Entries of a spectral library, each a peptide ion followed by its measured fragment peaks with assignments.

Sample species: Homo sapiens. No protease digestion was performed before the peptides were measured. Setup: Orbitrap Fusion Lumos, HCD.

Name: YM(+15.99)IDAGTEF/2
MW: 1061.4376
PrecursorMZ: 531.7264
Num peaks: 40
120.081 80 immonium F
129.102 10
133.086 5
136.076 31 immonium Y
141.066 5
157.134 6
165.055 10
166.086 100 y1
173.129 5
182.081 24
187.108 5
209.092 6
219.134 12
230.081 16
231.113 11
233.165 25
239.102 8
261.090 13
277.118 35 y2-18
286.155 5
304.166 6
311.106 28 b2
340.132 12
361.662 5
375.659 6
376.152 7 int. M(+15.99)ID
424.190 7 b3
426.182 5
469.175 11
539.218 13 b4
610.255 8 b5
618.334 6
667.272 6 b6
731.421 6
750.310 12 b7-18
768.322 6 b7
802.479 44
816.509 5
844.503 12
879.352 6 b8-18
Chance of being right: 0.99

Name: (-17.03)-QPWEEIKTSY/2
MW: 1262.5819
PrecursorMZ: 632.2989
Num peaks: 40
120.081 17
129.102 48
136.076 33 immonium Y
159.092 79 immonium W
165.055 24
170.060 18
181.097 23 a2
182.081 58 y1
189.087 14 int. TS
209.092 26 b2
242.186 15 int. IK
259.092 15 int. EE
269.113 30 y2
288.134 13 int. WE-28
299.102 23
316.129 48 int. WE
370.161 12 y3
373.197 74
395.171 84 b3
428.144 16
445.171 51 int. WEE
496.218 12 a4
498.256 100 y4
510.736 12
519.742 19 y8-17^2+
524.214 33 b4
611.340 43 y5
653.256 42 b5
722.372 17 y6-18
740.382 40 y6
766.342 9 b6
851.414 18 y7-18
869.425 24 y7
906.429 13
977.470 14 b8-18
995.486 25 b8
1019.511 18
1055.510 10 y8
1064.505 17 b9-18
1082.511 9 b9
Chance of being right: 0.99

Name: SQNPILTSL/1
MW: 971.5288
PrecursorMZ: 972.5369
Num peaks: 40
120.081 24
129.102 25
155.081 16
169.097 17
171.076 21
178.218 57
183.149 64
197.128 14
211.144 59
212.103 31
216.098 100 b2
219.134 17 y2
226.118 18
243.108 22
284.161 27
297.192 25
308.160 16
313.114 17
324.229 55 int. PIL
325.186 78 int. NPI
330.141 77 b3
330.161 15
368.156 22
398.203 22
407.265 34
410.166 37 b4-17
425.275 28 int. PILT
426.235 16
427.193 52 b4
436.218 15
438.271 28 int. NPIL
488.249 22
494.297 16
512.283 27 a5
523.251 41 b5-17
540.280 38 b5
636.334 28 b6-17
643.402 38 y6
653.364 26 b6
939.012 15
Chance of being right: 0.99

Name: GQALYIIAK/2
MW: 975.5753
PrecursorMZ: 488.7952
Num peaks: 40
120.081 30
129.066 16
129.102 12 y1-18
136.076 21 immonium Y
141.066 11
147.113 13 y1
152.034 11
169.061 51 b2-17
186.087 73 b2
218.150 28 y2
233.165 30
240.098 11 b3-17
257.125 33 b3
261.160 11
277.155 17 int. LY
302.196 9
325.187 10
331.234 34 y3
348.192 36 int. ALY
375.029 10
390.238 16 int. LYI
393.040 10
419.056 12
433.280 8
437.066 10
437.175 15
444.319 22 y4
451.279 10
452.184 9
461.277 36 int. ALYI
462.025 12
517.310 12
574.360 11
587.331 13
607.382 57 y5
646.352 15 b6
717.390 73
720.466 45 y6
791.504 100 y7
902.537 8 y8-17
Chance of being right: 0.99